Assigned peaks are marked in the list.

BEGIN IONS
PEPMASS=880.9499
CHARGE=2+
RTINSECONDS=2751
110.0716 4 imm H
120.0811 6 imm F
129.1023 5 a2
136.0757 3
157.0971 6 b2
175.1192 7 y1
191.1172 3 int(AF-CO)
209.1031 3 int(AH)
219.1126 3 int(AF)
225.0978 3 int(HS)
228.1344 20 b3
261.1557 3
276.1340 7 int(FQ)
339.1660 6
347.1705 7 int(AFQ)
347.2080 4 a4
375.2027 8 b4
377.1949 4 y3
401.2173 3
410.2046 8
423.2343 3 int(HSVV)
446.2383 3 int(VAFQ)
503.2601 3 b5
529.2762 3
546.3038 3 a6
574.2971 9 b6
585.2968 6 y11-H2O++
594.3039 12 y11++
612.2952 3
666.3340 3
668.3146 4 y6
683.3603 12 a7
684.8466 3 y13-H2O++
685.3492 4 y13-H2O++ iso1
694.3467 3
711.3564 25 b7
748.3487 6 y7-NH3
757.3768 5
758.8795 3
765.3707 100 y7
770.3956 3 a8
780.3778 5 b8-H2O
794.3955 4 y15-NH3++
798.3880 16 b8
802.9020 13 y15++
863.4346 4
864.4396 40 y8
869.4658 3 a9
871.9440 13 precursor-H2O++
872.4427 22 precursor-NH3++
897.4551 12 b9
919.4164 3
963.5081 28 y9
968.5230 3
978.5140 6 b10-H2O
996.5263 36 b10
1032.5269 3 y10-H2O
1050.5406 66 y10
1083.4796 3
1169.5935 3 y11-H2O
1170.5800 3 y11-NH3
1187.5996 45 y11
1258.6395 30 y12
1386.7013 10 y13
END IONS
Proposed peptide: GVAFQAHSVVPGSFMAR
How sure: 0.99
Chemical formula: C79H121N23O21S
Matched intensity: 92%
Source protein: GAS2-like protein 1 (GAS2L1, Q99501)
Location: 84-100
Taxon: Homo sapiens
Measured neutral mass: 1759.885 Da
Order taken from the database: G1-V2, G12-F14, M15-A16

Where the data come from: The sample comes from Homo sapiens. Enzymatic digestion was performed using trypsin. Fragmentation was carried out by HCD.